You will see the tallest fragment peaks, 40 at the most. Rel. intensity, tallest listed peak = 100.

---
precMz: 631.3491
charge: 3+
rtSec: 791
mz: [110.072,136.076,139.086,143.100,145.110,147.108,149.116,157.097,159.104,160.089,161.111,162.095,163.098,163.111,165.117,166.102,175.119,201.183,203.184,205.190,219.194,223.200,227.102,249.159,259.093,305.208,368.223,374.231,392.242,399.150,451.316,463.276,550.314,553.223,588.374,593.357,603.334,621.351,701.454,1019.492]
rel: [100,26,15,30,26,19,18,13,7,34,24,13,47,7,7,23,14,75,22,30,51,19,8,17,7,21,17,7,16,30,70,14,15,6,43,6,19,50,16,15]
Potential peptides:
  (itraq8)-SASAPEGDATLHK(itraq8), 99%
Elemental formula: C67[13C]14H134N22[15N]2O27
Monoisotopic mass: 1891.0261 Da
Error: -0.3 ppm
Neutral mass: 1891.025 Da
Ion assignments: 110.072 (imm H); 305.208 (intact tag); 392.242 (b1); 399.150 (PEGD internal); 451.316 (y1); 463.276 (b2); 550.314 (b3); 588.374 (y2); 593.357 (a4); 603.334 (b4-H2O); 621.351 (b4); 701.454 (y3); 1019.492 (b8)

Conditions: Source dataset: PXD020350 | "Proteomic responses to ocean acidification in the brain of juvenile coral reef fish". The sample analysed here came from Acanthochromis polyacanthus. enzyme=trypsin. Instrument = Q Exactive HF.